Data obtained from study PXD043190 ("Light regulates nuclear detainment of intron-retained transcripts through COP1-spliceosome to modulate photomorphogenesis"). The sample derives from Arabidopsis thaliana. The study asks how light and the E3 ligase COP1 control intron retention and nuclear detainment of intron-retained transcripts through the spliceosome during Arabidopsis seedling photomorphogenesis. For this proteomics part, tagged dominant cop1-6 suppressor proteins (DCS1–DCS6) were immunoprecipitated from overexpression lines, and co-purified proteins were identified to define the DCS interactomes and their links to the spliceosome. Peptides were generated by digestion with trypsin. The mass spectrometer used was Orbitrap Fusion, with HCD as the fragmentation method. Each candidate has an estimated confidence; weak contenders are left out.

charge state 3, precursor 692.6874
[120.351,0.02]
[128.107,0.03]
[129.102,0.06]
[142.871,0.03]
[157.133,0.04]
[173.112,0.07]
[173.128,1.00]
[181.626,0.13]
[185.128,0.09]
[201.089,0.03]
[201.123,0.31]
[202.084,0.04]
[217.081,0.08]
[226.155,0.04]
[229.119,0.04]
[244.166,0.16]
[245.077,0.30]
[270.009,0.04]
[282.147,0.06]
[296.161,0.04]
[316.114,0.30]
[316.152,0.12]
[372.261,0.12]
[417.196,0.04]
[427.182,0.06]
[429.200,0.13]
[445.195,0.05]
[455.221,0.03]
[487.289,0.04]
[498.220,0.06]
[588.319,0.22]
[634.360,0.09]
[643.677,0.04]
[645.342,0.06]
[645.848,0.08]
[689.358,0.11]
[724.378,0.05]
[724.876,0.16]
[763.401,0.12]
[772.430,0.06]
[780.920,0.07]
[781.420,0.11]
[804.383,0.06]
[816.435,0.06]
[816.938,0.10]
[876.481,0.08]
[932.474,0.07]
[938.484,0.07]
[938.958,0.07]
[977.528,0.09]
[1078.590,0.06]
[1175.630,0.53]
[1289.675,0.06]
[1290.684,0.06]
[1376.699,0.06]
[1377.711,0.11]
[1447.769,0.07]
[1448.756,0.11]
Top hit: SLDEALASNPTTLEFDKPK - 0.99
Modifications: none | Chemical formula: C91H146N22O33 | Monoisotopic mass: 2075.0423 Da | Intensity explained: 80% | Bond coverage: 16 of 18 | Residues whose order the peaks leave open: S1-L2, P18-K19
Peaks accounted for:
- 244.166: y2+
- 372.261: y3+
- 487.289: y4+
- 634.360: y5+
- 763.401: y6+
- 876.481: y7+
- 977.528: y8+
- 1078.590: y9+
- 1175.630: y10+
- 588.319: y10++
- 1289.675: y11+
- 645.342: y11++
- 1376.699: y12+
- 1447.769: y13+
- 724.378: y13++
- 780.920: y14++
- 816.435: y15++
- 938.484: y17++
- 201.123: b2+
- 316.152: b3+
- 445.195: b4+
- 129.102: y1-H2O+
- 226.155: y2-H2O+
- 427.182: b4-H2O+
- 498.220: b5-H2O+
- 173.128: a2+
- 157.133: internal-AL-CO
- 185.128: internal-AL
- 201.089: internal-EA
- 202.084: internal-SN
- 217.081: internal-DE-CO
- 229.119: internal-LD
- 245.077: internal-DE
- 316.114: internal-DEA
- 429.200: internal-LDEA
- 645.848: y11++ isotope
- 781.420: y14++ isotope
- 816.938: y15++ isotope
- 1290.684: y11+ isotope